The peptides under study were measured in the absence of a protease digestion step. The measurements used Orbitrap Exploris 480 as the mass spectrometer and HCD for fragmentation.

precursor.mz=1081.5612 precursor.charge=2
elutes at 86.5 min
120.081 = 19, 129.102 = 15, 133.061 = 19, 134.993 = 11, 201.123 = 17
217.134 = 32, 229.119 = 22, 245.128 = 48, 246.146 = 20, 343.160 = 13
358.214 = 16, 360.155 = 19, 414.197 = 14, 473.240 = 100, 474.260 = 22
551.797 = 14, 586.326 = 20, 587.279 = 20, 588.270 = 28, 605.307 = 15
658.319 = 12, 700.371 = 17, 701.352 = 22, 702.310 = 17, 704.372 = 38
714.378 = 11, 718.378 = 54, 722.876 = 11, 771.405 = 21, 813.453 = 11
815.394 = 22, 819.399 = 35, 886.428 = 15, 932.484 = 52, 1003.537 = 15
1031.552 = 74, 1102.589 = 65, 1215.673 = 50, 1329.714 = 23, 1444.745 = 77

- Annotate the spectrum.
  133.061 -> y1 | 246.146 -> y2 | 474.260 -> y4 | 718.378 -> y6 | 605.307 -> b6 | 704.372 -> b7 | 819.399 -> b8 | 932.484 -> b9 | 1031.552 -> b10 | 1102.589 -> b11 | 551.797 -> b11(2+) | 1215.673 -> b12 | 1329.714 -> b13 | 1444.745 -> b14 | 722.876 -> b14(2+) | 771.405 -> b15(2+) | 229.119 -> y2-NH3 | 343.160 -> y3-H2O | 700.371 -> y6-H2O | 701.352 -> y6-NH3 | 815.394 -> y7-H2O | 217.134 -> internal PF-CO | 245.128 -> internal PF | 358.214 -> internal PFI | 360.155 -> internal DPF | 414.197 -> internal AIND | 473.240 -> internal DPFI | 586.326 -> internal PFIDL | 120.081 -> imm(F)

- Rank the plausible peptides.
  AFNSGKVDIVAINDPFIDLN
Posterior probability: 99%
Alternative assignments: none

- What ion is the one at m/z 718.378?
  At m/z 718.378: y6, corresponding to the last 6 residues (PFIDLN), charge 1+.